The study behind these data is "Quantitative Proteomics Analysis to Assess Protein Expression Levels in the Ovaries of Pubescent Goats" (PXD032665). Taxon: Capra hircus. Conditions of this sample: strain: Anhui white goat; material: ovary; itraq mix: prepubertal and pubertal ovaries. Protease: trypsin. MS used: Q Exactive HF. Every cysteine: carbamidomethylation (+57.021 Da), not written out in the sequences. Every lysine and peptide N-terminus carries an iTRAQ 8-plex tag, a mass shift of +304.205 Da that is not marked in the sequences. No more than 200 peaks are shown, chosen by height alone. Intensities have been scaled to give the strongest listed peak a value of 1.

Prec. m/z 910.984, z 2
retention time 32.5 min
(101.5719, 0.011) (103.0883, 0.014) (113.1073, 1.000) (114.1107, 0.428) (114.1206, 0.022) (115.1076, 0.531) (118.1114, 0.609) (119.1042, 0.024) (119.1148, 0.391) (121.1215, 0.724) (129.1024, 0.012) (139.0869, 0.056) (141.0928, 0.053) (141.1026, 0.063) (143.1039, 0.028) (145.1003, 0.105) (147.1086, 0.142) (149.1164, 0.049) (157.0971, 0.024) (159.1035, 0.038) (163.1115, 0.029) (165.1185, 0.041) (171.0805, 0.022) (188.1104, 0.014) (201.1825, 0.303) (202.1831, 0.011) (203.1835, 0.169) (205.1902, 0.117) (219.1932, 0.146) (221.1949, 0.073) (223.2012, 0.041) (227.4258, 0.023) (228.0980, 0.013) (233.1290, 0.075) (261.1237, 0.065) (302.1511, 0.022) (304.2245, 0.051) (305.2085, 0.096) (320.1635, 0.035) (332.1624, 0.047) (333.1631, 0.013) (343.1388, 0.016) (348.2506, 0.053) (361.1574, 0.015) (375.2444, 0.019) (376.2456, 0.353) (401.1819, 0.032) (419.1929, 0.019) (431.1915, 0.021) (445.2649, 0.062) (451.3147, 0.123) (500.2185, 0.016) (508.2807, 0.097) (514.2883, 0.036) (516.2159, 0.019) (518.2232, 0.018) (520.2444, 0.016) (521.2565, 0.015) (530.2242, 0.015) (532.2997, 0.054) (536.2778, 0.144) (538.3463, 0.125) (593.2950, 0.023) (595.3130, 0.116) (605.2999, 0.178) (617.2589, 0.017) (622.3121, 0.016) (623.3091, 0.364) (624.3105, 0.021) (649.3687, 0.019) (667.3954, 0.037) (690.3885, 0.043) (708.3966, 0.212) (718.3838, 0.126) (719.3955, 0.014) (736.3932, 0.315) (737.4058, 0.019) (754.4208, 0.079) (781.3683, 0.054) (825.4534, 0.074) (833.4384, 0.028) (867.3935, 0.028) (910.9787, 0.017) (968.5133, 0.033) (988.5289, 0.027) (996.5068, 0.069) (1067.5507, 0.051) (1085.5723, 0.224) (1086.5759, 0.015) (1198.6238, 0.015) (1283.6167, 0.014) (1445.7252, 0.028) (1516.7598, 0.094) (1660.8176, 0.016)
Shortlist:
1) ACSLPYASESK (confidence 99%)
Theoretical neutral mass: 1819.9600 Da
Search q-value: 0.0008
Protein: Fibulin-1 (FBLN1, A0A452F2R0)
Protein positions: 56-66
Species: Capra hircus
Neutral mass: 1819.953 Da
Peak labels: [(451.3147, "y1"), (538.3463, "y2"), (667.3954, "y3"), (754.4208, "y4"), (825.4534, "y5"), (988.5289, "y6"), (1085.5723, "y7"), (1445.7252, "y10"), (376.2456, "b1"), (536.2778, "b2"), (623.3091, "b3"), (736.3932, "b4"), (833.4384, "b5"), (996.5068, "b6"), (1067.5507, "b7"), (1283.6167, "b9"), (605.2999, "b3-H2O"), (718.3838, "b4-H2O"), (348.2506, "a1"), (508.2807, "a2"), (595.3130, "a3"), (708.3966, "a4"), (968.5133, "a6"), (910.9787, "parent++"), (233.1290, "int. PY-CO"), (261.1237, "int. PY"), (419.1929, "int. PYAS"), (305.2085, "intact tag"), (113.1073, "tag reporter"), (114.1107, "tag reporter"), (114.1206, "tag reporter"), (115.1076, "tag reporter"), (118.1114, "tag reporter"), (119.1042, "tag reporter"), (119.1148, "tag reporter"), (121.1215, "tag reporter"), (624.3105, "b3 13C"), (1086.5759, "y7 13C")]